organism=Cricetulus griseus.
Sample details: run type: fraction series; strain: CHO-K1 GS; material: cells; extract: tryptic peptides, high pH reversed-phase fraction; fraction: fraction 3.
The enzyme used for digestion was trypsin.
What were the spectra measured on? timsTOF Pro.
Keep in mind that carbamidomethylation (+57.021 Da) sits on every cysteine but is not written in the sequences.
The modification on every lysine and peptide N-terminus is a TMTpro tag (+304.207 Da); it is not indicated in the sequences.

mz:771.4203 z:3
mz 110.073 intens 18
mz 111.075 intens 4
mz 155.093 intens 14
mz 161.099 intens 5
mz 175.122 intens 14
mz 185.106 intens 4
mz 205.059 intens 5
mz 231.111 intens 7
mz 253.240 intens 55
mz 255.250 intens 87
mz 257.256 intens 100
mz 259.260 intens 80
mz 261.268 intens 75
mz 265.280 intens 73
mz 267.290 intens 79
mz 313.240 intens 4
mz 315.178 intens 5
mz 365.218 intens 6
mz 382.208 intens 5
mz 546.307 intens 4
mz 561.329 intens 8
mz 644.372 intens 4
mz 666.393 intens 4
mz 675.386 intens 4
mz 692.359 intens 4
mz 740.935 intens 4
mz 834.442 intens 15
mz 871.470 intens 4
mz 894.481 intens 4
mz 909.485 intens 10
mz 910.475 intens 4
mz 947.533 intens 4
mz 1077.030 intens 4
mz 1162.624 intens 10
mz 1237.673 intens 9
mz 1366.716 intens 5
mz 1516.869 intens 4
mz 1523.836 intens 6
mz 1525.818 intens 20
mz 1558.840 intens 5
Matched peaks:
* 110.07 = imm H
* 111.08 = imm H M+1
* 175.12 = y1
* 561.33 = b2
* 644.37 = y5
* 692.36 = b3
* 834.44 = b5
* 909.49 = y7
* 947.53 = b6
* 1162.62 = b8
* 1237.67 = y10
Peptide: QQMAALQSQLHQVQLER (90%)
Modifications: only the fixed ones; Chemical formula: C92[13C]7H167N29[15N]2O30S; Mass error: -0.0 ppm; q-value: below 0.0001; Measured neutral mass: 2311.239 Da; Order not fixed by the main ion series: Q1-Q2, Q9-L10, H11-Q12, V13-E16